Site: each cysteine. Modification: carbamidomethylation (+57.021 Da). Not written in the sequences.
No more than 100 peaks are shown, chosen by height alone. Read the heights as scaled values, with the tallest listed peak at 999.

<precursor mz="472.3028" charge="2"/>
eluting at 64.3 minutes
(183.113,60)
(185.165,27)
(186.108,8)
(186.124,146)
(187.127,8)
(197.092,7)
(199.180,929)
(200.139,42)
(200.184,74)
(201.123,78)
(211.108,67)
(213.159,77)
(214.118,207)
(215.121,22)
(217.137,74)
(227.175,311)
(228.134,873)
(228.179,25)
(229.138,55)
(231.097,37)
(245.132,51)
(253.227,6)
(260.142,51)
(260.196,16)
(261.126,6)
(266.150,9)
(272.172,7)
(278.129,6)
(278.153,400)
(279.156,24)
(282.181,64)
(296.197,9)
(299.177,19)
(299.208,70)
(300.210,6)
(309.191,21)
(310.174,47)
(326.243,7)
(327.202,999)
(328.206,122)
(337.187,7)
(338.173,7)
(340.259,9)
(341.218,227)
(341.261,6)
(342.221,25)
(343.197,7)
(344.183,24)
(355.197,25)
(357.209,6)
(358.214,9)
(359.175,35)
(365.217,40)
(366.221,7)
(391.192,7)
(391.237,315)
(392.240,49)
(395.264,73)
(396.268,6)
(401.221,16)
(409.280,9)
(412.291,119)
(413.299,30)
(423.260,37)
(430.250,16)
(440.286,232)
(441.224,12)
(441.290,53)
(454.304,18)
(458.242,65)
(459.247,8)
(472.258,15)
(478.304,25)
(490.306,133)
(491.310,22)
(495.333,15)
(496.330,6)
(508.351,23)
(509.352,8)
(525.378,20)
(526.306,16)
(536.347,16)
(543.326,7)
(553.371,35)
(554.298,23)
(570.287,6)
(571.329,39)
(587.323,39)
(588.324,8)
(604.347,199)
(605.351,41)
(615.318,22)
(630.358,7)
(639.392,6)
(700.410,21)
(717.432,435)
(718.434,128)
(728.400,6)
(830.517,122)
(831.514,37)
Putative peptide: LLLNVLMK, probability 99%
Modified residues: none
Mass error: -2.7 ppm
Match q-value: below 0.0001
Protein: Uncharacterized protein (LMXM_11_0890, E9ANN3)
Residues: 994-1001
Organism: Leishmania mexicana
Precursor neutral mass: 942.591 Da
Residues the ladder does not order: M7-K8
Matched peaks: 327.20 is internal LNV, 199.18 is a2+, 228.13 is internal LN, 717.43 is y6+, 278.15 is y2+, 391.24 is y3+, 227.18 is b2+, 440.29 is internal LLNV, 341.22 is internal LLN, 214.12 is internal NV, 604.35 is y5+, 186.12 is internal NV-CO, 490.31 is y4+, 718.43 is y6+ 13C, 328.21 is internal LNV 13C, 830.52 is y7+, 213.16 is internal VL, 200.18 is a2+ 13C, 217.14 is internal LM-CO, 458.24 is internal NVLM, 229.14 is internal LN 13C, 441.29 is internal LLNV 13C, 260.14 is y2-H2O+, 245.13 is internal LM, 392.24 is y3+ 13C, 200.14 is internal LN-CO, 605.35 is y5+ 13C, 587.32 is y5-NH3+, 831.51 is y7+ 13C, 553.37 is b5+, 185.17 is internal VL-CO, 342.22 is internal LLN 13C, 228.18 is b2+ 13C, 279.16 is y2+ 13C, 215.12 is internal NV 13C, 491.31 is y4+ 13C, 700.41 is y6-NH3+, 525.38 is a5+, 454.30 is b4+, 536.35 is b5-NH3+, 340.26 is b3+, 588.32 is y5-NH3+ 13C, 187.13 is internal NV-CO 13C, 459.25 is internal NVLM 13C, 261.13 is y2-NH3+

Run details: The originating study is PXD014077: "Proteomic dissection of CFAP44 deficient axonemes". Sample: Leishmania mexicana MHOM/GT/2001/U1103. Digestion: trypsin. The mass spectrometer used was Q Exactive, with HCD as the fragmentation method.